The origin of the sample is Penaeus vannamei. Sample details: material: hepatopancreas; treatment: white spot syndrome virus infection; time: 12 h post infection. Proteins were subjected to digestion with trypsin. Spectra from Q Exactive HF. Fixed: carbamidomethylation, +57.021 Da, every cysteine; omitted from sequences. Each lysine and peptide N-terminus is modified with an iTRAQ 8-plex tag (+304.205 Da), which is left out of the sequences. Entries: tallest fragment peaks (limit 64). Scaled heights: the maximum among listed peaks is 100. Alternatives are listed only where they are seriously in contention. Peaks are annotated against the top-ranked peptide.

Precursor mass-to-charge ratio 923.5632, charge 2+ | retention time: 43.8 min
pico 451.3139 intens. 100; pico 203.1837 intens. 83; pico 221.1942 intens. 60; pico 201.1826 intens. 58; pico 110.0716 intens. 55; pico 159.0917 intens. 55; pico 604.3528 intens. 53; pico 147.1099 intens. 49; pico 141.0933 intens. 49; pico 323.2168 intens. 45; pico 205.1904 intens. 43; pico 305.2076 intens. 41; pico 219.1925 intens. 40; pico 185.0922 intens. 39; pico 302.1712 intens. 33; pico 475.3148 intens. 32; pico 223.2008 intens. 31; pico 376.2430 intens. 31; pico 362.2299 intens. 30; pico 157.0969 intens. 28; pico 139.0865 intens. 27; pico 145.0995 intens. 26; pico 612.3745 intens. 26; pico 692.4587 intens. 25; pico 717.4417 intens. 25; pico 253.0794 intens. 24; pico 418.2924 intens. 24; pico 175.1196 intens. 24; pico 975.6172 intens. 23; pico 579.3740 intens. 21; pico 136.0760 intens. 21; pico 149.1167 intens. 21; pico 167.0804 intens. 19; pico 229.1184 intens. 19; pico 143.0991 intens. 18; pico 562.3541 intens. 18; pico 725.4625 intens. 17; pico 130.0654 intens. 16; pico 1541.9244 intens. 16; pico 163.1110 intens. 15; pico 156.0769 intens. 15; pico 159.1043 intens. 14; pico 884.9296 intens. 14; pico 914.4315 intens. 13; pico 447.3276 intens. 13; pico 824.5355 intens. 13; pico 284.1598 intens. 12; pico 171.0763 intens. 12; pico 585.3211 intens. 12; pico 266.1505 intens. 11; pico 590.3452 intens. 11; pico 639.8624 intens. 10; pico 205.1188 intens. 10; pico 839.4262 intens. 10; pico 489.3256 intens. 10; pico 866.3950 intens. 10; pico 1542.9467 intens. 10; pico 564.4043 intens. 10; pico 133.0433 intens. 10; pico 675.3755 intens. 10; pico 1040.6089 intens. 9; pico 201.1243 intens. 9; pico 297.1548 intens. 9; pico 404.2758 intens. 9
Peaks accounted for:
m/z 110.07: imm. H
m/z 362.23: b1
m/z 447.33: a2
m/z 451.31: y1
m/z 475.31: b2
m/z 564.40: y2
m/z 585.32: b8^2+
m/z 612.37: b3
m/z 725.46: b4
m/z 824.54: b5
m/z 1040.61: b7
Ranked matches:
1. GIHLVTDEILK, very strong, 99%
Calculated mass: 1845.1185 Da | Protein: Uncharacterized protein (C7M84_011011, A0A423T2C8) | Location: 27-37 | Species: Penaeus vannamei | Precursor neutral mass: 1845.112 Da | Order not fixed by the main ion series: T6-D7